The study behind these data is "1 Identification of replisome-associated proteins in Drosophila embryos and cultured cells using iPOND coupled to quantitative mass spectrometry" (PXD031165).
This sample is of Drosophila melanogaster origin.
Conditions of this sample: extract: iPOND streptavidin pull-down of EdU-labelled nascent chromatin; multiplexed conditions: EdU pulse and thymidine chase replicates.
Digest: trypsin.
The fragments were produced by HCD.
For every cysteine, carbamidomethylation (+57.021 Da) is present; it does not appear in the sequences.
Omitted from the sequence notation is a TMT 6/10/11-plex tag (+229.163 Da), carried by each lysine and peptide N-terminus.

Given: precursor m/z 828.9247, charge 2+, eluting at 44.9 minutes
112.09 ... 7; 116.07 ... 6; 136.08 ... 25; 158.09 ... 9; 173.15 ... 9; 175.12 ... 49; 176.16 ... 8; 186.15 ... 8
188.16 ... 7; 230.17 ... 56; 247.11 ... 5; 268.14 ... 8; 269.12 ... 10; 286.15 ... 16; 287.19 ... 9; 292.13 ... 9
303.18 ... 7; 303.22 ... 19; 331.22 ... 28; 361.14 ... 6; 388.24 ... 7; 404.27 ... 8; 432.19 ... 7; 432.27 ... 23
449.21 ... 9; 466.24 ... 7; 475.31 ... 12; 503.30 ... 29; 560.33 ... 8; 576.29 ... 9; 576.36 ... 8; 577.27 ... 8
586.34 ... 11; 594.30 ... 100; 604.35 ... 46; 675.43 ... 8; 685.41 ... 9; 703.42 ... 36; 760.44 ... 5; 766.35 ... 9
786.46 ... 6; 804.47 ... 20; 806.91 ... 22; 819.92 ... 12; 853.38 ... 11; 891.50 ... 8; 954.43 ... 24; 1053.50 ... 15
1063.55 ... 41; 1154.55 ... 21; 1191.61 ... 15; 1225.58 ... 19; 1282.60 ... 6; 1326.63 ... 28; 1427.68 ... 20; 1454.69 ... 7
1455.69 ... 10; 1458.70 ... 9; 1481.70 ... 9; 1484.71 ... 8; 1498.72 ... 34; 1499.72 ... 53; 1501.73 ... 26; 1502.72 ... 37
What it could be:
  TTATVTSGDQYQR - secure, 99%
PTMs: only the fixed ones; Formula: C66[13C]4H114N19[15N]O26; Monoisotopic mass: 1655.8318 Da; Mass error: +1.9 ppm; Explained intensity: 70%; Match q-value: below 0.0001; Residues the ladder does not order: G8-D9
Ions assigned:
- imm R-NH3, 112.09
- imm Y, 136.08
- y(1)-NH3, 158.09
- y(1), 175.12
- tag ion, 230.17
- y(2)-NH3, 286.15
- int QY, 292.13
- y(2), 303.18
- a(1), 303.22
- b(1), 331.22
- int TSGD, 361.14
- a(2), 404.27
- b(2), 432.27
- y(3)-NH3, 449.21
- y(3), 466.24
- a(3), 475.31
- b(3), 503.30
- y(4)-H2O, 576.29
- a(4), 576.36
- y(4)-NH3, 577.27
- b(4)-H2O, 586.34
- y(4), 594.30
- b(4), 604.35
- a(5), 675.43
- b(5)-H2O, 685.41
- b(5), 703.42
- y(6), 766.35
- b(6)-H2O, 786.46
- b(6), 804.47
- precursor-H2O++, 819.92
- y(7), 853.38
- b(7), 891.50
- y(8), 954.43
- y(9), 1053.50
- b(9), 1063.55
- y(10), 1154.55
- b(10), 1191.61
- y(11), 1225.58
- y(12), 1326.63